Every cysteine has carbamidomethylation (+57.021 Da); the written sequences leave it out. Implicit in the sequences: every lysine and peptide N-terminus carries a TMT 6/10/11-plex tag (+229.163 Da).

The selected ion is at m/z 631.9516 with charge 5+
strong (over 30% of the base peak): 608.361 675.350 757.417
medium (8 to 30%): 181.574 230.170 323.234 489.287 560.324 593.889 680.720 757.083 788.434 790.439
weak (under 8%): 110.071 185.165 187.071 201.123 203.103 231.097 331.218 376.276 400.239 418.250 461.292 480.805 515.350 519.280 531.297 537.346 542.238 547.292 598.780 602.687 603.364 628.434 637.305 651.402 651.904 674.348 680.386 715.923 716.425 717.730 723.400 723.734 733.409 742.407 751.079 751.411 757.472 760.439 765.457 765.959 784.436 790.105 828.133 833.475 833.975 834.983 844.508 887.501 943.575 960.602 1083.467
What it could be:
1. TSAADLVTETDHRVEDLIVSELRK: confident
Precursor error: -0.7 ppm
Matched intensity: 84%
Taxon: Mus musculus
Precursor neutral mass: 3154.722 Da
Residues whose order the peaks leave open: T10-D11, H12-R13, V19-E21, L22-R23
Fragment annotation: 675.35 is b5; 757.42 is y17+++ isotope; 608.36 is y13+++; 788.43 is b6; 757.08 is y17+++; 489.29 is b3; 230.17 is whole tag; 323.23 is y3++; 790.44 is y18+++ isotope; 593.89 is y8++; 560.32 is b4; 680.72 is y15+++ isotope; 376.28 is y1; 790.11 is y18+++; 723.73 is y16+++ isotope; 418.25 is b2; 844.51 is y5-NH3; 765.96 is y11++ isotope; 680.39 is y15+++; 765.46 is y11++; 331.22 is b1; 723.40 is y16+++; 201.12 is VT internal; 461.29 is a3; 231.10 is TE internal; 110.07 is imm(H); 760.44 is a6; 203.10 is TE-CO internal; 480.81 is y6++; 628.43 is y3-NH3; 515.35 is y2-NH3; 943.58 is y6-NH3; 187.07 is AD internal; 887.50 is b7; 960.60 is y6; 716.43 is y10++ isotope; 537.35 is y7++; 715.92 is y10++; 651.90 is y9++ isotope; 651.40 is y9++; 757.47 is y4-NH3; 400.24 is b2-H2O

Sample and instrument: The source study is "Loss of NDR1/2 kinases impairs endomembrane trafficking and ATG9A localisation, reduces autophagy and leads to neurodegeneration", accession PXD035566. The sample comes from Mus musculus. The study asks how loss of the kinases NDR1 and NDR2 in neurons affects brain proteostasis, endocytosis and autophagy. Hippocampi from five neuron-specific Ndr1/2 double knockout mice and five control littermates at postnatal day 20 were TMT 10-plex labelled and analysed for total proteome and phosphoproteome. Only two runs are deposited: one high-pH fraction of the total proteome acquired with two fragmentation methods. Experimental condition: strain: C57BL/6J background; material: hippocampus; time: postnatal day 20; extract: total proteome (phospho-enrichment flow-through), high-pH reversed-phase fraction; tmt mix: 5 control and 5 Ndr1/2 double knockout hippocampi; fraction: high-pH fraction 4. Digestion enzyme: trypsin. Which instrument and fragmentation? Orbitrap Eclipse and HCD.